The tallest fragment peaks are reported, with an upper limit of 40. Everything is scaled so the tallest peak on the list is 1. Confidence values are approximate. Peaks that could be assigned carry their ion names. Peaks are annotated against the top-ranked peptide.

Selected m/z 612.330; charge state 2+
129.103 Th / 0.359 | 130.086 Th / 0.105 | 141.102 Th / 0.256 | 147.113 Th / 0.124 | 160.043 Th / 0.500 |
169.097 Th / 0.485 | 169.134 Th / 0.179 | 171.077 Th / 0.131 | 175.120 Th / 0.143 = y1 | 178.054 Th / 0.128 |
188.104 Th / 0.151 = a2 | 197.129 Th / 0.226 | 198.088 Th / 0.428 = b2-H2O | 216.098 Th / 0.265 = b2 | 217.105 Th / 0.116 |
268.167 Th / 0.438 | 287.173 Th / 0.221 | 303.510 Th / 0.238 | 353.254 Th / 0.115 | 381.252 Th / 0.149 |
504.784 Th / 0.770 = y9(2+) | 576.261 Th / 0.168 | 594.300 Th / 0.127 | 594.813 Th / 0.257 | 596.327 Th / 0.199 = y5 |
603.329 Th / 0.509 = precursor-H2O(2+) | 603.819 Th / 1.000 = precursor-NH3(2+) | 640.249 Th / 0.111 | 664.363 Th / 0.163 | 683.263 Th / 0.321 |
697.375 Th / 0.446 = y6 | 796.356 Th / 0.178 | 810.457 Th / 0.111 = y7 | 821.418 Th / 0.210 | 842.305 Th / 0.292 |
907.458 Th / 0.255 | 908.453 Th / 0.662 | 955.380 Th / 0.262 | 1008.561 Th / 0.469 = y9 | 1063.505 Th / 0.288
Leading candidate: QSPTLTHNLGR, 99%
PTMs: none | Molecular formula: C51H86N18O17 | Theoretical neutral mass: 1222.6418 Da | Share of listed intensity explained: 39% | Cleavages seen: 5 of 10 | Measured neutral mass: 1222.645 Da

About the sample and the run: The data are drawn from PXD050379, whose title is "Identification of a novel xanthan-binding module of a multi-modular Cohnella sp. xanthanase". The material is from Cohnella sp. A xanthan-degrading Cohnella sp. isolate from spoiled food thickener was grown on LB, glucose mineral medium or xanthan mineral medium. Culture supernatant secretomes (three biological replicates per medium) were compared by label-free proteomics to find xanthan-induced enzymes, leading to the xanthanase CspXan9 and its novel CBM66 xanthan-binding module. Recorded for this sample: strain: 56 VKM B-36720; genome: JAZDQE000000000; material: culture supernatant (secretome); extract: in-gel tryptic digest. The protein sample was treated with trypsin for digestion. Fragmentation by HCD; spectra measured on Q Exactive HF.